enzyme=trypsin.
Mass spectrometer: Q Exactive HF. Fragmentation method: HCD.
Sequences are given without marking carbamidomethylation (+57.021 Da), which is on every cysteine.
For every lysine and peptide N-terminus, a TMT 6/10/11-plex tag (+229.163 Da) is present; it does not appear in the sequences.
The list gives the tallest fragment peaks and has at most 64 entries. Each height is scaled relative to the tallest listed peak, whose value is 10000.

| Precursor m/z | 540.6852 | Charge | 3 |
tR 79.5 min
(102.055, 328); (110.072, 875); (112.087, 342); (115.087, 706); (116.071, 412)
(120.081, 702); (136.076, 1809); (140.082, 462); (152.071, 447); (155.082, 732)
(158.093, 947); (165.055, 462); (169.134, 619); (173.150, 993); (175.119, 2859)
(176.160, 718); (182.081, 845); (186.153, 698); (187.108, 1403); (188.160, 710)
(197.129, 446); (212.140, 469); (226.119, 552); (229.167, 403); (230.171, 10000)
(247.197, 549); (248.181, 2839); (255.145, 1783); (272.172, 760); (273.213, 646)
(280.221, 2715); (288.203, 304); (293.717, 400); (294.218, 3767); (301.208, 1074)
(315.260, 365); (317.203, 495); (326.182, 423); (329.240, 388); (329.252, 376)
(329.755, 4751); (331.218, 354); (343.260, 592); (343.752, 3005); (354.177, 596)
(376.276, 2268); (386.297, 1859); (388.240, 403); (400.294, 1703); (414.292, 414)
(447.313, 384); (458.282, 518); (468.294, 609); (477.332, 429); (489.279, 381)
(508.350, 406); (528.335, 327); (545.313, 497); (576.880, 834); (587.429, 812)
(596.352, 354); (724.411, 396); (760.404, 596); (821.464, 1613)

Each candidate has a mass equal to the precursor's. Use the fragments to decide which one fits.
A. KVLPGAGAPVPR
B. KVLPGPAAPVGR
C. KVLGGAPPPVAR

A, namely KVLPGAGAPVPR. b and y ions that find a matching peak: 12 for A, 8 for B and 6 for C.

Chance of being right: 99%
Assignments: y1 +R = 175.119 | y2 +P = 272.172 | y4 +PV = 468.294 | y6 +GA = 596.352 | y8 +GA = 724.411 | y9 +P = 821.464 | b1 +K = 587.429 | b1(2+) = 294.218 | b2(2+) +V = 343.752 | b3(2+) +L = 400.294 | b5(2+) +PG = 477.332 | b8(2+) +AGA = 576.880 | y1-NH3 = 158.093 | y2-NH3 = 255.145 | int. PGA = 226.119 | int. PGAGA = 354.177 | imm R-NH3 = 112.087 | intact tag = 230.171